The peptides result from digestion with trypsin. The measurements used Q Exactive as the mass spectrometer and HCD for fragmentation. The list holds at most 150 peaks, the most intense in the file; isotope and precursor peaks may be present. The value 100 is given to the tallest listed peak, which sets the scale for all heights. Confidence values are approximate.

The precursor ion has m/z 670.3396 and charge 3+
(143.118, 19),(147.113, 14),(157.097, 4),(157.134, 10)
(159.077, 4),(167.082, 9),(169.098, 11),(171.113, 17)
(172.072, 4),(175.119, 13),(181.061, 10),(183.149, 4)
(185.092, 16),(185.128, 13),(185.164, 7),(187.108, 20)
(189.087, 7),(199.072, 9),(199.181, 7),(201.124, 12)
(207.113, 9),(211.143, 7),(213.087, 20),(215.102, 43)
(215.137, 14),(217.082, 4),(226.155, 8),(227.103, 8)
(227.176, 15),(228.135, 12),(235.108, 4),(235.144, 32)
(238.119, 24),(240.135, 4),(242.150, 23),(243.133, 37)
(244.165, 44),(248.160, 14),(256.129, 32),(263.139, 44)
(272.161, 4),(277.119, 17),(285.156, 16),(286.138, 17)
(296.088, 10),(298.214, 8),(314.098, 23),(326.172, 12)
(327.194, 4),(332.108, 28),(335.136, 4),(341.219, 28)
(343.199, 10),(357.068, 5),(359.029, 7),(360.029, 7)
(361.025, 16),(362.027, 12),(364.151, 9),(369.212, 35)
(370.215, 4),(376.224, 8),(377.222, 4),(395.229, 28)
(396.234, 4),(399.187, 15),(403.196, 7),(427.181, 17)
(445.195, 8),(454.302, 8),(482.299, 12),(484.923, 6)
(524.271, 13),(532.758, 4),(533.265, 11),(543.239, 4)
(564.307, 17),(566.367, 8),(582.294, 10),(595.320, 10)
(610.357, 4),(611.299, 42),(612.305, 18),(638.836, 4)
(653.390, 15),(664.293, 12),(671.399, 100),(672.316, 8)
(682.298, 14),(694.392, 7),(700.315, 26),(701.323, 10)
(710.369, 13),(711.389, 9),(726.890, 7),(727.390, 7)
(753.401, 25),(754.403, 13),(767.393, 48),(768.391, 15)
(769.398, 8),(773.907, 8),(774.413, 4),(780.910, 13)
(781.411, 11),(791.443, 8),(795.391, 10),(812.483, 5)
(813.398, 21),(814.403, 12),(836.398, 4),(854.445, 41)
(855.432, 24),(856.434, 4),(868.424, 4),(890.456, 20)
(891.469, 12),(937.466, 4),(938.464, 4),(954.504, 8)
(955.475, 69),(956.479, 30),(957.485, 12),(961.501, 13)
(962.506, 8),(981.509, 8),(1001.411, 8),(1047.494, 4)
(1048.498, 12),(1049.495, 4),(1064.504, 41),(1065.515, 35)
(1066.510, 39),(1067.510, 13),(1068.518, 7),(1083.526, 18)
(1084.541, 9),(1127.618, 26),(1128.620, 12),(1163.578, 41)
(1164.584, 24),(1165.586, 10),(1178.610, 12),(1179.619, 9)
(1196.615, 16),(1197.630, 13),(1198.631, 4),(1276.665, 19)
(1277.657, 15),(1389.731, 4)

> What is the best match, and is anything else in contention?
VDAYGNLLVCAHGFNFIR 0.99

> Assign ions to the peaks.
ion	m/z
y17^2+	955.475
b2	215.102
y9	1064.504
y10	1163.578
y9 M+2	1066.510
y9 M+1	1065.515
internal NLL	341.219
y6	753.401
y10 M+1	1164.584
y7	890.456
a2	187.108
y11	1276.665
b3	286.138
internal GNL	285.156
y6 M+1	754.403
y9 M+3	1067.510
y8	961.501
y1	175.119
y14^2+	780.910
b10	1048.498
y14^2+ M+1	781.411
y10 M+2	1165.586
y10^2+	582.294
y8 M+1	962.506
b10 M+1	1049.495
y12	1389.731
internal YGN	335.136
y9-17	1047.494
y11^2+	638.836
y9^2+	532.758
Further peaks fit a co-eluting peptide: ESDLPSAILQTSGVSEFTK/3 at m/z 670.34, with y1 147.113, b2 217.082, y2 248.160, b3 332.108, y3 395.229, b4 445.195, y4 524.271, y5 611.299, b7 700.315, y6 710.369, y7 767.393, b8 813.398, y10 1083.526, y11 1196.615